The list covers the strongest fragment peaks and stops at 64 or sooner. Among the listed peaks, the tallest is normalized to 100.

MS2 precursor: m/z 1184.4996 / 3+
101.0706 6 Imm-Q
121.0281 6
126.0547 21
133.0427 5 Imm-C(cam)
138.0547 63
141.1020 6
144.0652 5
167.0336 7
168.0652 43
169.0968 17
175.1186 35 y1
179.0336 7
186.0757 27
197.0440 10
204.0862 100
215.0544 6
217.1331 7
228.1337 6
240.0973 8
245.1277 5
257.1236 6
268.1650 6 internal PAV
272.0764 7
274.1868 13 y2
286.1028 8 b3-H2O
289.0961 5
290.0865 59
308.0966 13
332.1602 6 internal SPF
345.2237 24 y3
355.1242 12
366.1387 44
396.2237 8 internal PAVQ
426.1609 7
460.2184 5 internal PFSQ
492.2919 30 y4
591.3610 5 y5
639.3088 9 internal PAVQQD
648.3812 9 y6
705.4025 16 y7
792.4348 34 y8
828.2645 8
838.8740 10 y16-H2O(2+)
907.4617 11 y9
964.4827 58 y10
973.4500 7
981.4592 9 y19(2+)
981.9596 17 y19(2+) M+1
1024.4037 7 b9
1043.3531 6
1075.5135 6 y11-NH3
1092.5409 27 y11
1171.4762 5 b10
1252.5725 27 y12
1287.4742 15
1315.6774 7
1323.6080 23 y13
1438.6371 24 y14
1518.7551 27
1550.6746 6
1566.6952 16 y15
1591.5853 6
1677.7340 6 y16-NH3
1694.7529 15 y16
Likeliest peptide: DTSPFSQNM(+15.99)FC(+57.02)SGDPAVQQDAC(+57.02)QGDSGGVFAVR
Est. probability: 99%
Competing matches: none
Chemical formula: C146H219N43O55S3
Precursor mass error: -1.5 ppm
Intensity explained: 45%
Bond coverage: 19 of 32
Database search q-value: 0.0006
Neutral mass: 3550.477 Da

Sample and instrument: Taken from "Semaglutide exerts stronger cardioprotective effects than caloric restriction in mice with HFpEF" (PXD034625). The sample is from Mus musculus. Sample details: material: blood plasma. The digesting enzyme was trypsin. How were the ions fragmented? By HCD.